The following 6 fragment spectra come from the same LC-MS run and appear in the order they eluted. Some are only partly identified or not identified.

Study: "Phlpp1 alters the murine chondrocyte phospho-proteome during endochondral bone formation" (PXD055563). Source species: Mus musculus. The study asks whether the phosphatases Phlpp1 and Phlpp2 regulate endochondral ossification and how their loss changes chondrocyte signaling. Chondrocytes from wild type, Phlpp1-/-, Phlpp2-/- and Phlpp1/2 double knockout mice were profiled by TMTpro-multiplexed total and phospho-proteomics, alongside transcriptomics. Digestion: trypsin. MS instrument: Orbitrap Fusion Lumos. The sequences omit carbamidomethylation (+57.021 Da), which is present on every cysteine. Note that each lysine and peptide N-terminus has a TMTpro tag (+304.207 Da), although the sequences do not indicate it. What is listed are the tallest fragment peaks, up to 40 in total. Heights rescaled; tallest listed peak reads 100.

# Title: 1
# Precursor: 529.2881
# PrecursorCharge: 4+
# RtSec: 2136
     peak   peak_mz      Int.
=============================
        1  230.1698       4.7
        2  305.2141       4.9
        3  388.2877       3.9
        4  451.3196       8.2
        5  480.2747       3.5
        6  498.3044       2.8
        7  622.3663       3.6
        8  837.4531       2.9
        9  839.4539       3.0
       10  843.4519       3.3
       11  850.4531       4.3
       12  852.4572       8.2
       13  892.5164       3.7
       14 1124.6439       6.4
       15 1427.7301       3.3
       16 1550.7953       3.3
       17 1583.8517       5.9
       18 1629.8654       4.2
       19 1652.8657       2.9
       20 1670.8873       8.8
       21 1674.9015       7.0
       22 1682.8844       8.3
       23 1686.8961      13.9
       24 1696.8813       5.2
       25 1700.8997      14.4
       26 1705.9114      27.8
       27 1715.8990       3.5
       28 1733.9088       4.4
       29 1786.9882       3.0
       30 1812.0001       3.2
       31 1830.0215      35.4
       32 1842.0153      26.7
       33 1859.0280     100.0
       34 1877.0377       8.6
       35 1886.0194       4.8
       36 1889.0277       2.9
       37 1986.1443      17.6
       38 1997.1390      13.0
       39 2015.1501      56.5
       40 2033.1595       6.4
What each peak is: y1 = 451.32, b3²⁺ = 498.30, b4 = 1124.64, y5-H3PO4 = 892.52, cleaved tag = 305.21
Suggested sequence: EEKESS(+79.97)REK (confidence 55%); else EEKES(+79.97)SREK (confidence 35%)
The fragments leave the site open.
From protein: Serine/arginine repetitive matrix protein 1 (Srrm1, Q52KI8)

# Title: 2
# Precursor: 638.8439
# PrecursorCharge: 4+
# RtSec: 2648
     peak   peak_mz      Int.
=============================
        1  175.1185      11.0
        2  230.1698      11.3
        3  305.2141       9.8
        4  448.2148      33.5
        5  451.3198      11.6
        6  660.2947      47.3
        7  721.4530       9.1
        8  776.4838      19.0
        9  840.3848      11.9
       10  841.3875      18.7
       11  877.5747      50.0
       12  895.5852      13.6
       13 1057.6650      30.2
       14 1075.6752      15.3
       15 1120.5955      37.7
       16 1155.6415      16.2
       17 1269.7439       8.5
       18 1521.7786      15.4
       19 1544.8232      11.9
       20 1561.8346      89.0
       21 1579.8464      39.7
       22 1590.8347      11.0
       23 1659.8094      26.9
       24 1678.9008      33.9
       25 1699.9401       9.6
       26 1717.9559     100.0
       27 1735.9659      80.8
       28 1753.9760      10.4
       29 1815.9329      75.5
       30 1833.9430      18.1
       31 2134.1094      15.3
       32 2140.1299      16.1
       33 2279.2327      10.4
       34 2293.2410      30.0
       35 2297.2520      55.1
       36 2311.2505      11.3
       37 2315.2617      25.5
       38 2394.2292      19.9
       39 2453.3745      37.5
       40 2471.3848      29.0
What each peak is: y1 = 451.32, y4 = 776.48, y12 = 2134.11, b9-H3PO4 = 1678.90, cleaved tag = 305.21
Suggested sequence: NQEDEKTRS(+79.97)PVEK (confidence 80%); else NQEDEKT(+79.97)RSPVEK (confidence 10%)
The fragments leave the site open.
From protein: Peptidyl-prolyl cis-trans isomerase G (Ppig, A2AR02)

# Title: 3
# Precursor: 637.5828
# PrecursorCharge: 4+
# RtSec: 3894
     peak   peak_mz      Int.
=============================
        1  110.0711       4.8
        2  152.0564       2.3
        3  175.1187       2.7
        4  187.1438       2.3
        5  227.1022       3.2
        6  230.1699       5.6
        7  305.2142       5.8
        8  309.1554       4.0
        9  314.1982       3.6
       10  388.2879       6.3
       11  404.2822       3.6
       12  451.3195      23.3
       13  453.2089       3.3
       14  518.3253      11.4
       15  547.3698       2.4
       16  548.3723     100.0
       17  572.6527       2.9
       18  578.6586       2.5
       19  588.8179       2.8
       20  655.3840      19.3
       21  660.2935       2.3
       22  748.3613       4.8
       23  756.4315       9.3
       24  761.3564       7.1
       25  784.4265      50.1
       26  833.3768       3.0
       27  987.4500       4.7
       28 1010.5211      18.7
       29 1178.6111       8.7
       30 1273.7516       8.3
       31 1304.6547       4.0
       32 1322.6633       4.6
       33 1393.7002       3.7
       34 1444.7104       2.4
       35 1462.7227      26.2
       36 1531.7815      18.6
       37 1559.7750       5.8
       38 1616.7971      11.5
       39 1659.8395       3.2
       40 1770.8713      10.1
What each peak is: y1 = 451.32, y2 = 548.37, b1 = 404.28, b2 = 518.33, b3 = 655.38, b4 = 784.43, b6 = 1010.52, b8 = 1178.61, b10 = 1322.66, b11 = 1393.70, b10-H2O = 1304.65, b12-H3PO4 = 1462.72, b13-H3PO4 = 1559.78, b14-H3PO4 = 1616.80, a4 = 756.43, internal EP = 227.10, H immonium = 110.07, cleaved tag = 305.21
Suggested sequence: VNHEPEPASGAS(+79.97)PGATIPK (confidence 95%)
PTMs: phosphorylation on S12
Formula: C96[13C]14H178N25[15N]4O37P
Precursor mass error: -0.2 ppm
Bond coverage: 10 of 18
From protein: Myc box-dependent-interacting protein 1 (Bin1, O08539)

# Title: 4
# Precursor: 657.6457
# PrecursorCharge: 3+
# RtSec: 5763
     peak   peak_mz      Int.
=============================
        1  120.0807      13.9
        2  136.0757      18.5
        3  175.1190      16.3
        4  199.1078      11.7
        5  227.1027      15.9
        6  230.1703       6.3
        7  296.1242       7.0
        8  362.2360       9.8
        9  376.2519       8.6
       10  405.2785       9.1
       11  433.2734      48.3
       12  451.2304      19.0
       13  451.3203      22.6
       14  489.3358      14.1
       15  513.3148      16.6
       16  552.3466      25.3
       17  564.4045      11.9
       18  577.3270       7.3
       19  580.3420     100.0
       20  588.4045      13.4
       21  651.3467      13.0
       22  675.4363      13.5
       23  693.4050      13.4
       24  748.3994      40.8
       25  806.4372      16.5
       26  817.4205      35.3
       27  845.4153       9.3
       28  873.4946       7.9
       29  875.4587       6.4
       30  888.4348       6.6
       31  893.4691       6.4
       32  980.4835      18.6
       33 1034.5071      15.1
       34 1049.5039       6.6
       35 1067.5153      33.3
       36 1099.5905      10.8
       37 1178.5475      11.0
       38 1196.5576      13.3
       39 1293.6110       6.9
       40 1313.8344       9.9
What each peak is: y1 = 175.12, y3 = 451.23, y5 = 651.35, y6 = 748.40, b1 = 362.24, b2 = 433.27, b3 = 580.34, b5 = 806.44, b6 = 893.47, y7-H3PO4 = 817.42, y8-H3PO4 = 980.48, y9-H3PO4 = 1067.52, y10-H3PO4 = 1196.56, y11-H3PO4 = 1293.61, b6-H2O = 875.46, a2 = 405.28, a3 = 552.35, internal PT = 199.11, internal PE = 227.10, F immonium = 120.08, Y immonium = 136.08
Suggested sequence: GAFPESYS(+79.97)PTVFER (confidence 99%)
PTMs: phosphorylation on S8
Formula: C81[13C]7H129N18[15N]2O29P
Precursor mass error: +0.3 ppm
Bond coverage: 9 of 13
From protein: Rho-related GTP-binding protein RhoD (Rhod, P97348)

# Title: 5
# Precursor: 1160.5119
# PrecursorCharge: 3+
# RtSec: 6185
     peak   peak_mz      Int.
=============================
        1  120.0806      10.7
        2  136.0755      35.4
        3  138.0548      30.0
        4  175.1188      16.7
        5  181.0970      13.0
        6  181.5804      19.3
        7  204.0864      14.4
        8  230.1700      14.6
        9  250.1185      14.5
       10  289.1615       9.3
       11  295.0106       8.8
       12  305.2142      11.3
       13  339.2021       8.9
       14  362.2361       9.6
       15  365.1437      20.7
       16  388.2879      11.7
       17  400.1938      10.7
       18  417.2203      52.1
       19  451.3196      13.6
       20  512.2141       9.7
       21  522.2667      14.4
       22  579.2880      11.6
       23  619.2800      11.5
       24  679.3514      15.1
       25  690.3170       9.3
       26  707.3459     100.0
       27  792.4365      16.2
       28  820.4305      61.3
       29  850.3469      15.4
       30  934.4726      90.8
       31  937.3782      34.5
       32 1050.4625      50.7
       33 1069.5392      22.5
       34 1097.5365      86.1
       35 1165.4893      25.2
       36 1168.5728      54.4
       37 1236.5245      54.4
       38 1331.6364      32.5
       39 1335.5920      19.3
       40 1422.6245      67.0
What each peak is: y1 = 175.12, y2 = 289.16, y3 = 417.22, y5 = 619.28, y6 = 690.32, y7 = 850.35, y8 = 937.38, y9 = 1050.46, y10 = 1165.49, y11 = 1236.52, y12 = 1335.59, y13 = 1422.62, b1 = 362.24, b2 = 522.27, b3 = 579.29, b4 = 707.35, b5 = 820.43, b6 = 934.47, b7 = 1097.54, b8 = 1168.57, b9 = 1331.64, y3-NH3 = 400.19, a4 = 679.35, a5 = 792.44, a7 = 1069.54, internal NYAY = 512.21, F immonium = 120.08, Y immonium = 136.08, cleaved tag = 305.21
Suggested sequence: GCGQINYAYFDS(+79.97)PTVSVADLSCASDQNR (confidence 90%); else GCGQINYAYFDSPT(+79.97)VSVADLSCASDQNR (confidence 5%)
The fragments leave the site open.
PTMs: phosphorylation on S12
Formula: C137[13C]7H221N38[15N]2O54PS2
Precursor mass error: +0.2 ppm
Bond coverage: 21 of 27
From protein: ERBB receptor feedback inhibitor 1 (Errfi1, Q99JZ7)

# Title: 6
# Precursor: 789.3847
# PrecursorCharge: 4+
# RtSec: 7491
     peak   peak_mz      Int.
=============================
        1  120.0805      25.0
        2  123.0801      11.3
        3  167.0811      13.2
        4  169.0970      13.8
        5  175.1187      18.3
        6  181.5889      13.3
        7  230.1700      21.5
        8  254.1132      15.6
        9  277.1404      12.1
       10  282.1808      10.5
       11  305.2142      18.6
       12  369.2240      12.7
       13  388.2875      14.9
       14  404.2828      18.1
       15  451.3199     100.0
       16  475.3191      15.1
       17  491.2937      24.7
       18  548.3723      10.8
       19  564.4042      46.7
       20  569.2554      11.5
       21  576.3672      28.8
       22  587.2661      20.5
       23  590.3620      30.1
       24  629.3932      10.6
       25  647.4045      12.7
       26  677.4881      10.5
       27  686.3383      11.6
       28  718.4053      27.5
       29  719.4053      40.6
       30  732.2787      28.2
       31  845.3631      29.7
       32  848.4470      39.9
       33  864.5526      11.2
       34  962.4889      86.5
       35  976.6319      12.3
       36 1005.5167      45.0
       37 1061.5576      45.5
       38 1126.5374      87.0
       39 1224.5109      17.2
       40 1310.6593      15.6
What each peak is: y1 = 175.12, y10 = 1224.51, b1 = 491.29, b2 = 590.36, b3 = 719.41, b4 = 848.45, b5 = 962.49, b6 = 1061.56, y6-H3PO4 = 732.28, y7-H3PO4 = 845.36, y10-H3PO4 = 1126.54, y12-H3PO4 = 1310.66, internal PA = 169.10, internal ALP = 282.18, internal PSSVTD = 587.27, cleaved tag = 305.21
Suggested sequence: WVEENVPSSVTDVALPALLDS(+79.97)DEER (confidence 90%)
PTMs: phosphorylation on S21
Formula: C128[13C]7H214N31[15N]2O51P
Precursor mass error: +0.5 ppm
Bond coverage: 8 of 24
From protein: Transmembrane protein 87A (Tmem87a, Q8BXN9)